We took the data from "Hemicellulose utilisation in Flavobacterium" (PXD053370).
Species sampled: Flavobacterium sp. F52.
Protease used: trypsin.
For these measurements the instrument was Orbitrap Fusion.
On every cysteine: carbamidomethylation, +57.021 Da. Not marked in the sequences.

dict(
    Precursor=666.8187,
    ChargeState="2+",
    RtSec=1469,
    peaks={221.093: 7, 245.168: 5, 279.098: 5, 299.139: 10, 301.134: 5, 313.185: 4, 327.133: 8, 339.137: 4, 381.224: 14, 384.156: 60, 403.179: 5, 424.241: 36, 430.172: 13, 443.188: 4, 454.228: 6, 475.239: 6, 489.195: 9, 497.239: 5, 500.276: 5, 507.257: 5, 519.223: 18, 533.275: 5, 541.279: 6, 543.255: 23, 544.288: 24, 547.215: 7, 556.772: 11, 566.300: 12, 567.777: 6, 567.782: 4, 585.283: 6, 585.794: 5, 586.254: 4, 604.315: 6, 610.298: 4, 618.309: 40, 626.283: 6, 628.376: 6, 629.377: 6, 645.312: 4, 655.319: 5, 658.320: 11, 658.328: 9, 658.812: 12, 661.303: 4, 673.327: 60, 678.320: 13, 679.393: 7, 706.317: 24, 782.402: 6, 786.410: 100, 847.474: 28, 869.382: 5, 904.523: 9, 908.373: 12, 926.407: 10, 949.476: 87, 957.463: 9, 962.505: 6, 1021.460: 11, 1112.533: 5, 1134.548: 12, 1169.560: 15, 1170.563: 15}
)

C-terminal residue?
Lysine (K)

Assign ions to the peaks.
221.093,b2+
299.139,internal YY-CO
327.133,internal YY
381.224,y3+
384.156,b3+
430.172,internal EYH
475.239,y7++
497.239,internal GYYI
519.223,a4+
543.255,internal IEYH
544.288,y4+
547.215,b4+
556.772,y8++
585.283,y9++
655.319,y5-H2O+
673.327,y5+
786.410,y6+
949.476,y7+
1112.533,y8+
1169.560,y9+
1170.563,y9+ isotope

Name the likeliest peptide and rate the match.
{"YGYYIEYHPK": "99%"}

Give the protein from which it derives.
Glutamine synthetase (NU08_3716, A0A444VVB2, Flavobacterium anhuiense), residues 209 to 218 (shared; other genes: 1).